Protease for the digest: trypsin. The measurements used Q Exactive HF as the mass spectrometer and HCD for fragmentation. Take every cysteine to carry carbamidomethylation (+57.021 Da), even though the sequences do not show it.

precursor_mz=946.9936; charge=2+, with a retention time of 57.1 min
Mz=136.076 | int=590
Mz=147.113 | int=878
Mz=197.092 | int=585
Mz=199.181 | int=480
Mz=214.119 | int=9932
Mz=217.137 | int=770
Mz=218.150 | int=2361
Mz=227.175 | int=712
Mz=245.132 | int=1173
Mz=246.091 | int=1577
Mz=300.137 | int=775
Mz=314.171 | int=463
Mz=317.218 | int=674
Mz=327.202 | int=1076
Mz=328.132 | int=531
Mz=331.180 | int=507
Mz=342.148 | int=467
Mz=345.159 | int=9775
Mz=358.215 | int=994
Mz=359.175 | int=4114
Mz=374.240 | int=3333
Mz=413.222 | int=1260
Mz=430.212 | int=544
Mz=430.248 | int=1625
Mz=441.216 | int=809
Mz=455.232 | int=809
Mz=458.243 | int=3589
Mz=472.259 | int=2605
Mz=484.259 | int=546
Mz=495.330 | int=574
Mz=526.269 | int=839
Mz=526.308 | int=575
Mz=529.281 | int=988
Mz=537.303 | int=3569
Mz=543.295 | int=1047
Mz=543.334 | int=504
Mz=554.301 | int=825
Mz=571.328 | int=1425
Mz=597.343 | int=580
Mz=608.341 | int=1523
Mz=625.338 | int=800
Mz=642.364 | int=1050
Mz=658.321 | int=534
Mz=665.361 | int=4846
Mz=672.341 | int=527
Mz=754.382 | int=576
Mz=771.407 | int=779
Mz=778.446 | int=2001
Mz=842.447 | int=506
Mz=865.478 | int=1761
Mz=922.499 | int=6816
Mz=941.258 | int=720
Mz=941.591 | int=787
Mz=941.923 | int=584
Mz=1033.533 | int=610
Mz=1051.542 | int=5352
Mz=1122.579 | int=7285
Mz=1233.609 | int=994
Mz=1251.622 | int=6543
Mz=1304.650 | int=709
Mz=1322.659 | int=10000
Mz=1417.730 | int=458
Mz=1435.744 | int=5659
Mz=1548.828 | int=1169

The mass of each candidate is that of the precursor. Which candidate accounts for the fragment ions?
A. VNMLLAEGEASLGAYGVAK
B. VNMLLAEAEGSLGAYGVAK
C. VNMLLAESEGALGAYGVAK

The answer is VNMLLAEAEGSLGAYGVAK, option B. The counts of b and y ions that match are 20 for A, 23 for B and 19 for C.

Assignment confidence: 99%
Fragment matches: y14 at 1322.659; b2 at 214.119; b3 at 345.159; y12 at 1122.579; y10 at 922.499; y13 at 1251.622; y15 at 1435.744; y11 at 1051.542; y7 at 665.361; NML internal at 359.175; b4 at 458.243; y5 at 537.303; y4 at 374.240; NMLL internal at 472.259; y2 at 218.150; y8 at 778.446; y9 at 865.478; a4 at 430.248; NM internal at 246.091; y6 at 608.341; b5 at 571.328; ML internal at 245.132; y16 at 1548.828; b6 at 642.364; MLL internal at 358.215; y13-H2O at 1233.609; y1 at 147.113; b5-NH3 at 554.301; b4-NH3 at 441.216; b6-NH3 at 625.338; b7 at 771.407; ML-CO internal at 217.137; LL internal at 227.175; y14-H2O at 1304.650; y3 at 317.218; y11-H2O at 1033.533; imm Y at 136.076; b2-NH3 at 197.092; b7-NH3 at 754.382; b3-NH3 at 328.132; b8 at 842.447; a5 at 543.334; LL-CO internal at 199.181; LAE internal at 314.171; y15-H2O at 1417.730